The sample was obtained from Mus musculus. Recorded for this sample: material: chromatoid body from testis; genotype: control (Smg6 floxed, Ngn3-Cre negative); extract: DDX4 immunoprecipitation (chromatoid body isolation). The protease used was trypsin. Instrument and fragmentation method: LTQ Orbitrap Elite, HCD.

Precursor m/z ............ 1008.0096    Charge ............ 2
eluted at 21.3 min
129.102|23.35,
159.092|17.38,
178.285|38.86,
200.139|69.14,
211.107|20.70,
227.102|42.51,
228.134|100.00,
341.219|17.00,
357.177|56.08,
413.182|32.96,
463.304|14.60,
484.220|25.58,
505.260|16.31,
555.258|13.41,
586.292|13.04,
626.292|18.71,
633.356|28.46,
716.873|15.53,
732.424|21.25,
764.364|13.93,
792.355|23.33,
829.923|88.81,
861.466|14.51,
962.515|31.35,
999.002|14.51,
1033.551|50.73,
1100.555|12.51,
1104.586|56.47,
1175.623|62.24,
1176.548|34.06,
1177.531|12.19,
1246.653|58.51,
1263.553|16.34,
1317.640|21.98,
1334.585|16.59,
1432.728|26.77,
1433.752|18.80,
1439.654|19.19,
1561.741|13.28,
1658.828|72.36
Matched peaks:
505.260	y4
633.356	y5 +K
732.424	y6 +V
861.466	y7 +E
962.515	y8 +T
1033.551	y9 +A
1104.586	y10 +A
1175.623	y11 +A
1246.653	y12 +A
1432.728	y13 +W
716.873	y13^2
1658.828	y15 +PE
829.923	y15^2
228.134	b2 +NL
357.177	b3 +E
129.102	y1-18
211.107	b2-17
200.139	a2
999.002	precursor-18^2
227.102	internal EP
413.182	internal PEW
484.220	internal PEWA
555.258	internal PEWAA
626.292	internal PEWAAA
159.092	W immonium
Interpretation: NLEPEWAAAATEVKEQTK 0.99
PTMs: none
Precursor error: +1.9 ppm
Explained intensity: 77%
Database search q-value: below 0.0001
Protein match: Protein disulfide-isomerase A6 (Pdia6, Q922R8)
Location: 195-212
Neutral mass: 2014.005 Da